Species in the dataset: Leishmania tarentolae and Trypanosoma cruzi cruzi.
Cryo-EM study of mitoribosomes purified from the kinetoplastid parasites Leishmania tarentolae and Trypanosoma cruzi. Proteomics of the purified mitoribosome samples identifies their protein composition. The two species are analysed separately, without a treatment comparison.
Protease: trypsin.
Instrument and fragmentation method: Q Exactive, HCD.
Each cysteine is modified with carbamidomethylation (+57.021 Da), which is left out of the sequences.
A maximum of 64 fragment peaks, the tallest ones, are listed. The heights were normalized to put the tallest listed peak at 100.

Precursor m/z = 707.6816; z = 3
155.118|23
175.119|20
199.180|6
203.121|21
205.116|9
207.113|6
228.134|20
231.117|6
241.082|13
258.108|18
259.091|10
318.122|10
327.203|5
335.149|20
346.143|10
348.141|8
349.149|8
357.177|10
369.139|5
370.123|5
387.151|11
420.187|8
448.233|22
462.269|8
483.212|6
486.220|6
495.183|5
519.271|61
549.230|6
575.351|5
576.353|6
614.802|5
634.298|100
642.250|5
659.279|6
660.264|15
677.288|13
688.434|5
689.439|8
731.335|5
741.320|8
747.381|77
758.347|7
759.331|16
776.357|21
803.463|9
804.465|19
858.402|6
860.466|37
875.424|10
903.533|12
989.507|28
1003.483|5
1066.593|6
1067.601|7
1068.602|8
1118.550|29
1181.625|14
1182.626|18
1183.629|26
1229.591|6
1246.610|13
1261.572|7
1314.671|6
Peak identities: 175.119 [y1 +R] | 335.149 [y2 +C] | 448.233 [y3 +L] | 519.271 [y4 +A] | 634.298 [y5 +D] | 747.381 [y6 +L] | 860.466 [y7 +L] | 989.507 [y8 +E] | 1118.550 [y9 +E] | 1246.610 [y10 +Q] | 349.149 [b3 +FSN] | 420.187 [b4 +A] | 549.230 [b5 +E] | 677.288 [b7 +GA] | 776.357 [b8 +V] | 875.424 [b9 +V] | 1003.483 [b10 +Q] | 1261.572 [b12 +EE] | 318.122 [y2-NH3] | 1229.591 [y10-NH3] | 614.802 [y10-H2O^2] | 659.279 [b7-H2O] | 660.264 [b7-NH3] | 758.347 [b8-H2O] | 759.331 [b8-NH3] | 858.402 [b9-NH3] | 207.113 [a2] | 228.134 [internal VQ] | 241.082 [internal EE-H2O] | 258.108 [internal QE] | 259.091 [internal EE] | 327.203 [internal VVQ] | 357.177 [internal VQE] | 369.139 [internal QEE-H2O] | 387.151 [internal QEE] | 486.220 [internal VQEE]
Plausible peptides:
1) FSNAEGAVVQEELLDALCR [high]
Theoretical neutral mass: 2120.0208 Da
Mass error: +1.0 ppm
Explained intensity: 71%
Bond coverage: 15 of 18
From protein: Uncharacterized protein (LtaPh_3549900, A0A640KU21)
Protein positions: 410-428
Protein's organism: Leishmania tarentolae
Measured neutral mass: 2120.023 Da
Order not fixed by the main ion series: F1-N3, G6-A7